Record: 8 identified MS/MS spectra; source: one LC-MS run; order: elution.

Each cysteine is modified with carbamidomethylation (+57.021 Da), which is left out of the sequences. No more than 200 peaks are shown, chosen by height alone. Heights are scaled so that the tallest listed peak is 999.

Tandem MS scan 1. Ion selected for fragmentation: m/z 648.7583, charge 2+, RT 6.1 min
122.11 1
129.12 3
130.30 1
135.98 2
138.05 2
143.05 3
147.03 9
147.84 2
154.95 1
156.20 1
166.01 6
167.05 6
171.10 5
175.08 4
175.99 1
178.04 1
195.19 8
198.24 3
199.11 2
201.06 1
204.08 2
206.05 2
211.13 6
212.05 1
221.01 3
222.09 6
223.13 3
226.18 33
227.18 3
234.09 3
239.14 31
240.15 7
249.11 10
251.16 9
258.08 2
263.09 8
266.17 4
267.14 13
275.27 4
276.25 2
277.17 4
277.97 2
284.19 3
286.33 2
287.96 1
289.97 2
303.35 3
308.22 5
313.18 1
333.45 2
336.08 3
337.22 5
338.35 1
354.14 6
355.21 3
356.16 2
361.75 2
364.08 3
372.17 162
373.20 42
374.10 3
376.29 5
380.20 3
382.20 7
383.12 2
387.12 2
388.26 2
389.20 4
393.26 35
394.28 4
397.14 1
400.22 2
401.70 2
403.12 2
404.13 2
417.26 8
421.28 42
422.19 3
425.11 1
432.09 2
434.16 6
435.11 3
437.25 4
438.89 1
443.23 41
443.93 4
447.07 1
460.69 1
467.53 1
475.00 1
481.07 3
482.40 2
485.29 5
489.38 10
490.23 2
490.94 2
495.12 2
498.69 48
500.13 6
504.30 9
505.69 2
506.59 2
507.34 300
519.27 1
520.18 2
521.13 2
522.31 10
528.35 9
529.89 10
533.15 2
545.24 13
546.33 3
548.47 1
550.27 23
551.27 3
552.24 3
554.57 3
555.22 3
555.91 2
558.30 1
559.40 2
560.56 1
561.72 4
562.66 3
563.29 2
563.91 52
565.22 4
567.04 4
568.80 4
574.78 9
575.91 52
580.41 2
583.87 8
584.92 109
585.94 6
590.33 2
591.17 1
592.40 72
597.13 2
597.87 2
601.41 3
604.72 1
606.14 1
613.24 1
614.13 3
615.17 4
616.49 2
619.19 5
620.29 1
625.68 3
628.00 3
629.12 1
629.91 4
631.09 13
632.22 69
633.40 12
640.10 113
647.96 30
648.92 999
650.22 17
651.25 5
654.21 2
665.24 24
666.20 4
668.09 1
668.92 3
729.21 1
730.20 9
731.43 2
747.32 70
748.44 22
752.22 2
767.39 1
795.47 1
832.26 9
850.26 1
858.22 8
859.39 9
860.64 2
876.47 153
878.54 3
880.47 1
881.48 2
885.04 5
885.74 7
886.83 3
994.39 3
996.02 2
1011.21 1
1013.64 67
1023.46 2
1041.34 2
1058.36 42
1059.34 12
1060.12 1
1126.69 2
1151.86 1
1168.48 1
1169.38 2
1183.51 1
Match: THPESCSYCR
Probability: 90%
Annotation: 584.92 y4, 832.26 y6, 1058.36 y8, 529.89 y8^2, 239.14 b2, 640.10 parent-18^2, 585.94 y4 13C, 1059.34 y8 13C

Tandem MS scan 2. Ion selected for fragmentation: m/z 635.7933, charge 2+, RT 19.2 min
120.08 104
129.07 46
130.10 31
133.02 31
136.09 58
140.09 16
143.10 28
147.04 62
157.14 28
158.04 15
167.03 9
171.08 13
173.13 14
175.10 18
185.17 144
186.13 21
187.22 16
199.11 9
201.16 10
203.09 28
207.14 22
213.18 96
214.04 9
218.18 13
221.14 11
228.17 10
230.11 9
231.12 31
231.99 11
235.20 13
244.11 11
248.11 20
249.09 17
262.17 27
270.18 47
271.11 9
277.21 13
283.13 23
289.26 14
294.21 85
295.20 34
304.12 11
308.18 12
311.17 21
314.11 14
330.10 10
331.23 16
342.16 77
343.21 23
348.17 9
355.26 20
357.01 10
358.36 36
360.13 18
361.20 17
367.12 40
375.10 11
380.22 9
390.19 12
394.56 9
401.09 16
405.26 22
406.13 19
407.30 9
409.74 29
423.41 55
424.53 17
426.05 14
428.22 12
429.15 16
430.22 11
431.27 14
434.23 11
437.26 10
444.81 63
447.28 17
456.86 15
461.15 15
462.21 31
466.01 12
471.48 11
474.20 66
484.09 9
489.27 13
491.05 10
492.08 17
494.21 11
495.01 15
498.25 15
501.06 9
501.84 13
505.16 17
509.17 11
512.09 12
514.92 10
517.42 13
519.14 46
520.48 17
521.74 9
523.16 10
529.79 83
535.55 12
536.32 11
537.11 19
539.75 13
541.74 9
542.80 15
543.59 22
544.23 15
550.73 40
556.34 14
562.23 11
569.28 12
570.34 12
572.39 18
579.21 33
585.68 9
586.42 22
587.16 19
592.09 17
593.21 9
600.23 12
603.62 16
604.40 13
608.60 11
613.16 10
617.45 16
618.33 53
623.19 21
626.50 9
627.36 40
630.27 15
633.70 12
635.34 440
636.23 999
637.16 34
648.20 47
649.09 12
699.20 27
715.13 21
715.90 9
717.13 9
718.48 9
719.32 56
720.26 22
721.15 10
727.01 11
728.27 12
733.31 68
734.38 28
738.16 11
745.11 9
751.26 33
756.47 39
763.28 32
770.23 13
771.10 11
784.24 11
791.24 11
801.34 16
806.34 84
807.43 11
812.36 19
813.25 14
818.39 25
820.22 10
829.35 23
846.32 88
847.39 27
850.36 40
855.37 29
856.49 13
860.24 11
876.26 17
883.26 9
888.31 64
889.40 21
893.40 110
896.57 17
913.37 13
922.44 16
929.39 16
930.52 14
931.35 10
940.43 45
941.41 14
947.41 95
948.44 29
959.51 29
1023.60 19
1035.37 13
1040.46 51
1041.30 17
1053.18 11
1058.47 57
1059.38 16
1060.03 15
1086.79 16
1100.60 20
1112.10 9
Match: ETFSSAEGTVDK
Probability: 99%
Annotation: 147.04 y1, 262.17 y2, 361.20 y3, 462.21 y4, 519.14 y5, 648.20 y6, 719.32 y7, 806.34 y8, 893.40 y9, 1040.46 y10, 231.12 b2, 623.19 b6, 129.07 y1-18, 244.11 y2-18, 791.24 b8-18, 203.09 a2, 437.26 a4, 120.08 imm. F, 649.09 y6 13C, 720.26 y7 13C, 807.43 y8 13C, 1041.30 y10 13C

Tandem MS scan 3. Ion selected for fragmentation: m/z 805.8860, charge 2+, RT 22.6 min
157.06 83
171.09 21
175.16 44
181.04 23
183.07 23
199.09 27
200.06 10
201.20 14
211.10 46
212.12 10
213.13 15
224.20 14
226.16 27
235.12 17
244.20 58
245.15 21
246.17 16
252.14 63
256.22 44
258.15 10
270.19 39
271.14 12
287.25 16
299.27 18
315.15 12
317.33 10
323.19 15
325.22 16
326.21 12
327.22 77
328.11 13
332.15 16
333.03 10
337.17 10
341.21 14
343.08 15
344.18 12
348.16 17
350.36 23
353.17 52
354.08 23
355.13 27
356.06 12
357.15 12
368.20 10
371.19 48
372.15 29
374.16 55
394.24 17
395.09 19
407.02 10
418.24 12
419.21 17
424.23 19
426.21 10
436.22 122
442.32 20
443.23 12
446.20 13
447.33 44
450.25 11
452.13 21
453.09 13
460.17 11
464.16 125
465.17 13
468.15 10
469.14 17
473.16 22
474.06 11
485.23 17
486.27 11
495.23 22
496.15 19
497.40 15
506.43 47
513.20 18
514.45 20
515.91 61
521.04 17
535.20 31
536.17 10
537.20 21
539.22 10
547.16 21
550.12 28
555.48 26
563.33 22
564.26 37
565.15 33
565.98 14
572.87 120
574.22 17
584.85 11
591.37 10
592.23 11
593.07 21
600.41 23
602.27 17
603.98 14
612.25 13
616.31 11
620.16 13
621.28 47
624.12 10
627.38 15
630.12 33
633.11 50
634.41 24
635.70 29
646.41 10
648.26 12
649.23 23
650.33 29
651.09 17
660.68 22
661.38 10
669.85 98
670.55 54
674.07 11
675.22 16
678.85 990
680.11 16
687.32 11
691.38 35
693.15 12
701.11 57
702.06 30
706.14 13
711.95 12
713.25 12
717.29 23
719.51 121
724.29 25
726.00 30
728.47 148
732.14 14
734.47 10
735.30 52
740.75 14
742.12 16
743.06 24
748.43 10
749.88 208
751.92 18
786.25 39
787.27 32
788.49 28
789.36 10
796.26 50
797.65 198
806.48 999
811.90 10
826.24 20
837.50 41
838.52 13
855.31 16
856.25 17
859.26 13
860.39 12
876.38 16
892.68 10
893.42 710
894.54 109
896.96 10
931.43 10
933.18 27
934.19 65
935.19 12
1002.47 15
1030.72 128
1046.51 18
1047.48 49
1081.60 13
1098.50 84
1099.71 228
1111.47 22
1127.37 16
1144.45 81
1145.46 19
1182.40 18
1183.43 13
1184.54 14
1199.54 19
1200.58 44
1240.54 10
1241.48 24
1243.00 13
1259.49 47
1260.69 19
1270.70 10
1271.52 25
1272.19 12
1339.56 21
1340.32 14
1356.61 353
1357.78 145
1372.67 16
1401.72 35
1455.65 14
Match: LPCGHLFHNSCLR
Probability: 90%
Annotation: 175.16 y1, 535.20 y4, 649.23 y5, 786.25 y6, 211.10 b2, 371.19 b3, 157.06 y1-18, 270.19 y2-18, 353.17 b3-18, 547.16 b5-18, 183.07 a2, 537.20 a5, 536.17 y4 13C

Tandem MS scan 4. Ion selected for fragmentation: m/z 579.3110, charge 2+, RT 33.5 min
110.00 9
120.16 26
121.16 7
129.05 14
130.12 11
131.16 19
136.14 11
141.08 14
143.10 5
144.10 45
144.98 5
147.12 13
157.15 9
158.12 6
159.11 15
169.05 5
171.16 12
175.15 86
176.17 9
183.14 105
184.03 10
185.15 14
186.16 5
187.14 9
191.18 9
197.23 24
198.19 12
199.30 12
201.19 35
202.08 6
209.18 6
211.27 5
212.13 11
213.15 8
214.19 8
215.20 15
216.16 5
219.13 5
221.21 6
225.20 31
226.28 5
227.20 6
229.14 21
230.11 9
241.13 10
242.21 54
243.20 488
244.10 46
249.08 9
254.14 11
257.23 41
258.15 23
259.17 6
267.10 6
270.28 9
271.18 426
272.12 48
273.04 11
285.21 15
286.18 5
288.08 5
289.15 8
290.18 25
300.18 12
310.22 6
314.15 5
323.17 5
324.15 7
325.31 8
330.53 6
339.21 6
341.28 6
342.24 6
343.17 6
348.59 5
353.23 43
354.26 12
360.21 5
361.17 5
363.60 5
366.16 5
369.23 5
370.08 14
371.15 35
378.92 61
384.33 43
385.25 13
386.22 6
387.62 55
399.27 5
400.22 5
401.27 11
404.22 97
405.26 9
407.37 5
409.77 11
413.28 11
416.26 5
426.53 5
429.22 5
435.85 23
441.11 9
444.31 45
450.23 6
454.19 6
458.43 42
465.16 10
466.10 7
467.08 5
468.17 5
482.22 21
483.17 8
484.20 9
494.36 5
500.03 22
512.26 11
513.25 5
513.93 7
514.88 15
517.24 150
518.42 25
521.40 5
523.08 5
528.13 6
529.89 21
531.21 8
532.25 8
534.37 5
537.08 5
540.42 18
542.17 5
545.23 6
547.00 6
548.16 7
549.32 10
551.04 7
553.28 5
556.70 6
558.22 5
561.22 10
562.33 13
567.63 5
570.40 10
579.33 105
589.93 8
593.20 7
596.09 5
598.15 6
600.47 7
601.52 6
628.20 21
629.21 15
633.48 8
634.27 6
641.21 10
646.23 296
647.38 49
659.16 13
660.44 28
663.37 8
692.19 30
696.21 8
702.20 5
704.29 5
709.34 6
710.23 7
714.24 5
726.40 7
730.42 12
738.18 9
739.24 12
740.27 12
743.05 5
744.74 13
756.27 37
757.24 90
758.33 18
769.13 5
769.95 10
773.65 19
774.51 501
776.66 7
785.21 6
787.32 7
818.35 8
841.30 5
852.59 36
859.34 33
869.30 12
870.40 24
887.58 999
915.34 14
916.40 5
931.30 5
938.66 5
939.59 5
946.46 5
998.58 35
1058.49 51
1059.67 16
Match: QQLEEELLR
Probability: 90%
Annotation: 175.15 y1, 257.23 b2, 628.20 b5, 757.24 b6, 870.40 b7, 271.18 y2-17, 384.33 y3-17, 353.23 b3-17, 482.22 b4-17, 852.59 b7-18, 229.14 a2, 354.26 b3-17 13C, 385.25 y3-17 13C, 483.17 b4-17 13C, 758.33 b6 13C

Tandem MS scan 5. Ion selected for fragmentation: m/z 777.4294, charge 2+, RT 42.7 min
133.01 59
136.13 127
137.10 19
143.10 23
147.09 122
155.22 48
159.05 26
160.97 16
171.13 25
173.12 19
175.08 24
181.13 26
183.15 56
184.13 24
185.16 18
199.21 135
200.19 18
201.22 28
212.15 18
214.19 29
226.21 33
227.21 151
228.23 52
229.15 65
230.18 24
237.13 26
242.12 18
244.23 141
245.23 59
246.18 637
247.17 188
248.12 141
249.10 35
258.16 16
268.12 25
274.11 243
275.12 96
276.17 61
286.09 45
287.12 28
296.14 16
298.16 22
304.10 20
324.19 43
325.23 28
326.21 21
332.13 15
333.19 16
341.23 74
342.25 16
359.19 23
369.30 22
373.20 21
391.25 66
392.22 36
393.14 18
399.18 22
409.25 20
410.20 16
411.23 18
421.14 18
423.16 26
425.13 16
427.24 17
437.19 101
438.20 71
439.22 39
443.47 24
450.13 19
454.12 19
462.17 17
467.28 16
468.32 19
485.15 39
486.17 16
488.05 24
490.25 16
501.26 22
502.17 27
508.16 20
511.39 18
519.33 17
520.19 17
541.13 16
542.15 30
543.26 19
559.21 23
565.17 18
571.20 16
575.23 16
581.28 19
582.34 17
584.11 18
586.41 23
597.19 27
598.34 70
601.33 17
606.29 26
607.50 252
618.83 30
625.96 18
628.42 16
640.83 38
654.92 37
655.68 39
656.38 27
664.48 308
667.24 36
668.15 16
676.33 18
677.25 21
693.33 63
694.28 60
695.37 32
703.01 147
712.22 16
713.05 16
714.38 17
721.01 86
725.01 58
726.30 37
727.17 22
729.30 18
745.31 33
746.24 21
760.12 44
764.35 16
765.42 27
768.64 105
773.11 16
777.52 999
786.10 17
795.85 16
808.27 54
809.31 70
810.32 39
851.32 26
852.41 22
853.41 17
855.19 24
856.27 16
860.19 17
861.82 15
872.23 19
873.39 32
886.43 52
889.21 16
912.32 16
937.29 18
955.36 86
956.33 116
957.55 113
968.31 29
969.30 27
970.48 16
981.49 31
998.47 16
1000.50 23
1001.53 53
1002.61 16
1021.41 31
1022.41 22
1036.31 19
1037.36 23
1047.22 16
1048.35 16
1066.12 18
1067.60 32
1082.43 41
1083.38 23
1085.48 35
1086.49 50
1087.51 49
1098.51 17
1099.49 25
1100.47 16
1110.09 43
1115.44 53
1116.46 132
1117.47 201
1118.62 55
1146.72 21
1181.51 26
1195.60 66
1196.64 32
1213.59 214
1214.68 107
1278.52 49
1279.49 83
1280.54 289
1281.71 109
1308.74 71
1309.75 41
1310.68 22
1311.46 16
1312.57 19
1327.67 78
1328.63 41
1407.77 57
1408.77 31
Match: LLNPDDLREEIVK
Probability: 99%
Annotation: 147.09 y1, 246.18 y2, 359.19 y3, 886.43 y7, 1001.53 y8, 1116.46 y9, 1213.59 y10, 607.50 y10^2, 1327.67 y11, 664.48 y11^2, 721.01 y12^2, 227.21 b2, 341.23 b3, 438.20 b4, 1195.60 b10, 1308.74 b11, 1407.77 b12, 229.15 y2-17, 324.19 b3-17, 764.35 b7-17, 199.21 a2, 768.64 parent-18^2, 1002.61 y8 13C, 1214.68 y10 13C, 1328.63 y11 13C, 1408.77 b12 13C

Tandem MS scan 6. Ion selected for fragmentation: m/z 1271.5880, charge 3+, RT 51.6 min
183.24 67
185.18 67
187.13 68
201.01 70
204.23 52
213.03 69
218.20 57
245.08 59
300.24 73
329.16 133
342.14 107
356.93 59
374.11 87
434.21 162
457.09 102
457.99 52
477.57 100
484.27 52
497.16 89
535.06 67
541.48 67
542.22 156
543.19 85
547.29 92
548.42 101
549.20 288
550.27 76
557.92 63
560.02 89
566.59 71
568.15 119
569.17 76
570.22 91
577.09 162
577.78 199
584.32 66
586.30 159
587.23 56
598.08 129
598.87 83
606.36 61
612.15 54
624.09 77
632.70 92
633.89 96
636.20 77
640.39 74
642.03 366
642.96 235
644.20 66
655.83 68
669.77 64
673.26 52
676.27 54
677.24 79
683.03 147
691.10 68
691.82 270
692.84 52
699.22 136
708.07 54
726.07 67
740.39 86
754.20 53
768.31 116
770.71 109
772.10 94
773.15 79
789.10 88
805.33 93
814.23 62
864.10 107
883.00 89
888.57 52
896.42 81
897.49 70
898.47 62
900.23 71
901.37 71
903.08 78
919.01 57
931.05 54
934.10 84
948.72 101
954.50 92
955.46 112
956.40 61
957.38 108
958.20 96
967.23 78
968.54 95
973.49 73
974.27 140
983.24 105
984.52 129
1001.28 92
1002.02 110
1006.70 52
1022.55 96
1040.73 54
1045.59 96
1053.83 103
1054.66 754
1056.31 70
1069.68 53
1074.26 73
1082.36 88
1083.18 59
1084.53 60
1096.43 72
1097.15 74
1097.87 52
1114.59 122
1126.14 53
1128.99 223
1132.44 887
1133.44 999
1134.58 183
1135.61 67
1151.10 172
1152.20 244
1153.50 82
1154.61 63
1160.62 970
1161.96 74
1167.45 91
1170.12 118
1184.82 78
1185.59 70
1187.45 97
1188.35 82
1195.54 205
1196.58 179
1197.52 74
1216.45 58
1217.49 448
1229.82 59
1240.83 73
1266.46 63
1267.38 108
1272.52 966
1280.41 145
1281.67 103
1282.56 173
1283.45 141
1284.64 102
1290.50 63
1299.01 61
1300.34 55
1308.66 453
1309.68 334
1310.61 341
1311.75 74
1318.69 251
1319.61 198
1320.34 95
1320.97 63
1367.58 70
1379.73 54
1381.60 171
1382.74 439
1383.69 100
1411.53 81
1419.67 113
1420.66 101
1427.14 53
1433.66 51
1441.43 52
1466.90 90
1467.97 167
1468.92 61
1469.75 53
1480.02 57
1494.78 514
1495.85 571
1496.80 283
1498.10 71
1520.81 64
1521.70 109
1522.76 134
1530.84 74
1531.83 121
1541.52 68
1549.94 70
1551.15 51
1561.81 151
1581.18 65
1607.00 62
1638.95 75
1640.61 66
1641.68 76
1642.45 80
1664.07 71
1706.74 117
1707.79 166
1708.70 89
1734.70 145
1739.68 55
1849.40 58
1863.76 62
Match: ADPGRQESLQAEVIPDPM[+15.9949]EGEQTWPTEEELSEAK
Probability: 90%
Annotation: 218.20 y2, 434.21 y4, 547.29 y5, 676.27 y6, 805.33 y7, 1132.44 y10, 1318.69 y11, 1419.67 y12, 187.13 b2, 497.16 b5, 954.50 b9, 1082.36 b10, 1153.50 b11, 1282.56 b12, 642.03 b12^2, 1381.60 b13, 1494.78 b14, 1706.74 b16, 1133.44 b21^2, 329.16 y3-18, 1114.59 y10-18, 1495.85 b27-18^2, 1083.18 b10 13C, 1154.61 b11 13C, 1283.45 b12 13C, 1319.61 y11 13C, 1420.66 y12 13C

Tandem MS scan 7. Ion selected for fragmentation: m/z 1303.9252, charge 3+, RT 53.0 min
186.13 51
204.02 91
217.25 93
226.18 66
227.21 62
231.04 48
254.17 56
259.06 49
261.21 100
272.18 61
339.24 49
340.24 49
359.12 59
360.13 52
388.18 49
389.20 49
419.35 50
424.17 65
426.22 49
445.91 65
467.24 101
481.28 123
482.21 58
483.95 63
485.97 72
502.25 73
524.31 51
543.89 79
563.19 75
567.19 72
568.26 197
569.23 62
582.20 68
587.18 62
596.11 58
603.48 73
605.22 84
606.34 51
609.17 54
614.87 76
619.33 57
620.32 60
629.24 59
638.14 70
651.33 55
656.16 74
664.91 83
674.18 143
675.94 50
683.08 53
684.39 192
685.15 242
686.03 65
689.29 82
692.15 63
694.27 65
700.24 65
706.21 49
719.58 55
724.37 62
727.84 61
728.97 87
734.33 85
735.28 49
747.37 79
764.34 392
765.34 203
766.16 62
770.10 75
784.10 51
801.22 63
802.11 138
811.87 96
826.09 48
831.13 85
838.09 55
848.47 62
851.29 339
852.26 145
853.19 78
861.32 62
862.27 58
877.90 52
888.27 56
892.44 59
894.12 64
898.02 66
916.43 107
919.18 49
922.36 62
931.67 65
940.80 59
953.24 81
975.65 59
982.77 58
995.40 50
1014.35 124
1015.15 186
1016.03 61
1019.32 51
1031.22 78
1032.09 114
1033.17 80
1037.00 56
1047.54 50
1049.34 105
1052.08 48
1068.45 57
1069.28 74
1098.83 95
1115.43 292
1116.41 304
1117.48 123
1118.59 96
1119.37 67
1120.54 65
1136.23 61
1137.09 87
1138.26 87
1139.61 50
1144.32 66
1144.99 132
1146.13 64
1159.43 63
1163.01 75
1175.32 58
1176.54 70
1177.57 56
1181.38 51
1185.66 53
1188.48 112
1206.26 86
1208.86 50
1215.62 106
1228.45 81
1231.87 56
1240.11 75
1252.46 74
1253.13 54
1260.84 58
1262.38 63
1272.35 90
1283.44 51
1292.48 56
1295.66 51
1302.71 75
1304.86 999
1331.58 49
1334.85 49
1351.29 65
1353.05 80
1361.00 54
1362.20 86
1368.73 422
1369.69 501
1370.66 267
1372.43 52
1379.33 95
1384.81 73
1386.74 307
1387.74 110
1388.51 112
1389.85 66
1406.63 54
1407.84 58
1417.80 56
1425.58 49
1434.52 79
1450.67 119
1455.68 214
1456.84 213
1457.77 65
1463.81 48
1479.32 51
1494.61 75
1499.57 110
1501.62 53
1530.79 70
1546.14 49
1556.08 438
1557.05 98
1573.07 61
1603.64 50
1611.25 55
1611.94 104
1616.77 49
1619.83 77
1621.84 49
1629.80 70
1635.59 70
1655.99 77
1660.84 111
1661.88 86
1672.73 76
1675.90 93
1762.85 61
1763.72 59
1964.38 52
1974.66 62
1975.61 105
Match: FTTSCMTGYSPQLQGLSSGGSGSYSPGVTYSPVSGYNK
Probability: 90%
Annotation: 261.21 y2, 424.17 y3, 481.28 y4, 568.26 y5, 764.34 y7, 851.29 y8, 1014.35 y9, 1115.43 y10, 1368.73 y13, 685.15 y13^2, 1455.68 y14, 1762.85 y17, 1049.34 b9, 569.23 y5 13C, 765.34 y7 13C, 852.26 y8 13C, 1456.84 y14 13C, 1763.72 y17 13C

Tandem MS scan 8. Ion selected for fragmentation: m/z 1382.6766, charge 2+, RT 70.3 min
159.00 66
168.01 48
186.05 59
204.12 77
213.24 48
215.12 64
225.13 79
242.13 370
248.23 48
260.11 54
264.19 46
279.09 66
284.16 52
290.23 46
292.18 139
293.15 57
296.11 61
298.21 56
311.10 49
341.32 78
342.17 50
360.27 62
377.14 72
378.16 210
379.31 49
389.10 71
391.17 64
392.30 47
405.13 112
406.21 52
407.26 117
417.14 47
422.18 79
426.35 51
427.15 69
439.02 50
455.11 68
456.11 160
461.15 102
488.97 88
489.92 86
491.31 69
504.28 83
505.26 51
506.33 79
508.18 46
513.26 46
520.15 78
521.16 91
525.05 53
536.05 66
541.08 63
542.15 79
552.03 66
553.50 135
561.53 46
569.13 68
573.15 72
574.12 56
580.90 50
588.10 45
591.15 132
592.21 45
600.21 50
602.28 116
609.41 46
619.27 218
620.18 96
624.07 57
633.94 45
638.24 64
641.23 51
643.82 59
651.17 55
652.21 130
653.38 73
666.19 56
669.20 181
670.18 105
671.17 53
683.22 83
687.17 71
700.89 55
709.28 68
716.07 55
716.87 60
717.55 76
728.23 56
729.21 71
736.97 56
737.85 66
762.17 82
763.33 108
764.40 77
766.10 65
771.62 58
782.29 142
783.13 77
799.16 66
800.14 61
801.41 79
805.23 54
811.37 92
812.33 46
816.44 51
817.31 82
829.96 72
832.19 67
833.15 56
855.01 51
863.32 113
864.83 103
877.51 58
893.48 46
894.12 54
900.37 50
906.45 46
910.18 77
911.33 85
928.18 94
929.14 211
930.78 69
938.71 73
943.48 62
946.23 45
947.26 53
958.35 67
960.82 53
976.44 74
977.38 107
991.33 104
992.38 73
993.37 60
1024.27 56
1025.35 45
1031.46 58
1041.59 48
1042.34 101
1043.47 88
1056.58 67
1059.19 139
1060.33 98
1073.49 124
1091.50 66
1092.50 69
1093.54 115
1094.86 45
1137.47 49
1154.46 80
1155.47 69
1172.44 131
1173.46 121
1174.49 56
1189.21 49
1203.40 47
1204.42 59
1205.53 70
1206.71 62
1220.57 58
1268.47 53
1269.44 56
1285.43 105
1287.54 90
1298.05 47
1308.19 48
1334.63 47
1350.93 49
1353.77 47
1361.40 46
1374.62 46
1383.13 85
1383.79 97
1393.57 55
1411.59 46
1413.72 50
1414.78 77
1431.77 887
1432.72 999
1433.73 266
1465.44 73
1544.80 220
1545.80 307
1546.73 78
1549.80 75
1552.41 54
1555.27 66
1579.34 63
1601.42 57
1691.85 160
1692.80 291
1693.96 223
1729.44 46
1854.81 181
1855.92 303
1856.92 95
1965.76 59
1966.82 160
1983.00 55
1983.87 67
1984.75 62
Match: LQYDVYQYFLPENDLTEEMLLK
Probability: 99%
Annotation: 260.11 y2, 504.28 y4, 863.32 y7, 976.44 y8, 1091.50 y9, 1205.53 y10, 1334.63 y11, 1431.77 y12, 1544.80 y13, 1691.85 y14, 1854.81 y15, 928.18 y15^2, 1983.00 y16, 242.13 b2, 405.13 b3, 520.15 b4, 619.27 b5, 782.29 b6, 1073.49 b8, 1220.57 b9, 225.13 b2-17, 602.28 b5-17, 893.48 b7-17, 377.14 a3, 620.18 b5 13C, 783.13 b6 13C, 1206.71 y10 13C, 1983.87 y16 13C

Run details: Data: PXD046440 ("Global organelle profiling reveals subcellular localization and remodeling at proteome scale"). Species listed for the study: Homo sapiens and Human coronavirus OC43. Experimental condition: strain: HEK293; material: cells. Cleaved with trypsin. Measured on Orbitrap Fusion Lumos (HCD). Fragment tolerance: 0.5 m/z.